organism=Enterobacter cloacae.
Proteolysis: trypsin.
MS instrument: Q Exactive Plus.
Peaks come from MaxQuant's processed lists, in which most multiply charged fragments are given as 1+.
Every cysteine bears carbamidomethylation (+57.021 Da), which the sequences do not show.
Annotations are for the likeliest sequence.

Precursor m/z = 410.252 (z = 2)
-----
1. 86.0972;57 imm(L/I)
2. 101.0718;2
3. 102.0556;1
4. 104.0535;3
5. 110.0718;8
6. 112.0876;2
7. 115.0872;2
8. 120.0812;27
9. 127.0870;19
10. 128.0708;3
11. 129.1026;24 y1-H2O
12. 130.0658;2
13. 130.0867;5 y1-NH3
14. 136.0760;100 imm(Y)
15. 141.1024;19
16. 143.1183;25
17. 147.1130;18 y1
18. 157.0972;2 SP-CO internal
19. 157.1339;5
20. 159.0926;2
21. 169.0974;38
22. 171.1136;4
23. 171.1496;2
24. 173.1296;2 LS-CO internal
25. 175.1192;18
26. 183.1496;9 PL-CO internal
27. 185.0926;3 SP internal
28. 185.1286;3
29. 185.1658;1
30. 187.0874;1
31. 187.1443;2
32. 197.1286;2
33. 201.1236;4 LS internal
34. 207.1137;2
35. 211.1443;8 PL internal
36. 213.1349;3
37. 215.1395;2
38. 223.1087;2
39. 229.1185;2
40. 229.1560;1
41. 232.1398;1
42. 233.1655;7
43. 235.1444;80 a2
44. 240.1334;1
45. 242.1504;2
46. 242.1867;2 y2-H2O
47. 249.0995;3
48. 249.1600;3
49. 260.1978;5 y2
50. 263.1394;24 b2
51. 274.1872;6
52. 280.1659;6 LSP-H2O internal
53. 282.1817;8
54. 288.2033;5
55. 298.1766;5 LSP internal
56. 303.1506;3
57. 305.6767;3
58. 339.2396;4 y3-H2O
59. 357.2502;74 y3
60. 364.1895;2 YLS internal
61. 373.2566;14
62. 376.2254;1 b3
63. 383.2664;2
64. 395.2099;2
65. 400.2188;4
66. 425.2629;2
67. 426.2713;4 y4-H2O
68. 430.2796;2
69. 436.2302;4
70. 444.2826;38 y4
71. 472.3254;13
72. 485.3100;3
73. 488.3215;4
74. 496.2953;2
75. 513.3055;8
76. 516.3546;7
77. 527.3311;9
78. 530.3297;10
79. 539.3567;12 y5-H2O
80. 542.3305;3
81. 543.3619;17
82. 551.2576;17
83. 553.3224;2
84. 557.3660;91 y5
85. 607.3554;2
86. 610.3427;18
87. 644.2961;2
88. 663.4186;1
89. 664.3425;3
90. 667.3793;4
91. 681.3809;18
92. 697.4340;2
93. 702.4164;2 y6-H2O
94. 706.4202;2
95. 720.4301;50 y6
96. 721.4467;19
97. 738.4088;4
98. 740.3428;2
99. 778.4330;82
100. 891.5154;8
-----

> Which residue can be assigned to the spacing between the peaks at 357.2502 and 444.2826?
The step is 87.0324; serine (S) has residue mass 87.0320 and matches it.

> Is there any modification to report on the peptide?
Negative.

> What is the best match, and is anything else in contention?
VYLSPLK
Certainty: 99%

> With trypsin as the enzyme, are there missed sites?
Missed sites: 0.

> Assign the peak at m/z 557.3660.
m/z 557.3660 is identified as y5, representing the last 5 residues (LSPLK), charge 1+.